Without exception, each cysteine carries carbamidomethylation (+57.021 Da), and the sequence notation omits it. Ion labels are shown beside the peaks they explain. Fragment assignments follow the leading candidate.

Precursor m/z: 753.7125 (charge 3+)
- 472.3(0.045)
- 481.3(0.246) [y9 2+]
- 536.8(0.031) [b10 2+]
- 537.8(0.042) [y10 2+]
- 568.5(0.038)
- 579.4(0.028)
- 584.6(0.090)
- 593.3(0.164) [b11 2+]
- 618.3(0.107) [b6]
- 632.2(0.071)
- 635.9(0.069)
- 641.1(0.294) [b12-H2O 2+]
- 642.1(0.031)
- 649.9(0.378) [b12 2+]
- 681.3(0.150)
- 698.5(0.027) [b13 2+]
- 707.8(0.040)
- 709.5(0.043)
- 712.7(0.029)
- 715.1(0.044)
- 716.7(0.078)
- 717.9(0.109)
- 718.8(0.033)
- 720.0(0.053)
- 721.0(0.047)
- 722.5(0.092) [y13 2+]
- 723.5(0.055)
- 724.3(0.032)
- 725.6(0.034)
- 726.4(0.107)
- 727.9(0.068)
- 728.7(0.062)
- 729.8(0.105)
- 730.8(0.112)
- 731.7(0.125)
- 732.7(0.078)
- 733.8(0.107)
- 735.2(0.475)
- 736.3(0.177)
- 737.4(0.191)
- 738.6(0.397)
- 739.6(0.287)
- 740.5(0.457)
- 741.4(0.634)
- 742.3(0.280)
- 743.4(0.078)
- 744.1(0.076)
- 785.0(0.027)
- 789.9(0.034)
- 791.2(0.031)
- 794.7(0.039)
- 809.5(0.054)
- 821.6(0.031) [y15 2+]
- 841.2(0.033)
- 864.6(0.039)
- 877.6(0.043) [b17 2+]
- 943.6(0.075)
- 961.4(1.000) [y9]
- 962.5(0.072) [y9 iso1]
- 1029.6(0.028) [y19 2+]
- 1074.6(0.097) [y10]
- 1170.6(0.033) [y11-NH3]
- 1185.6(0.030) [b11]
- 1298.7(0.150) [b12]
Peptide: NSSNSKPTQQIIPEGTATTER (0.99)
Modifications: none
Chemical formula: C92H155N29O37
Theoretical neutral mass: 2258.1139 Da
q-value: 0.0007
From protein: Zinc finger protein MSN4 (MSN4, P33749)
Protein's organism: Saccharomyces cerevisiae
Observed mass: 2258.116 Da
Order taken from the database: N1-S2, S3-K6, P7-T8, E14-A17, T18-R21

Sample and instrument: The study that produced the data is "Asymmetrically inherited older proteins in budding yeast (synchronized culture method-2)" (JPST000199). This sample is of Saccharomyces cerevisiae origin. Conditions of this sample: run type: fraction series; material: daughter cells; time: one synchronized cell cycle from virgin G1 cells; fraction: 10. The protease here was trypsin. MS used: LTQ Orbitrap. Fragment m/z values are accurate only to about 0.5.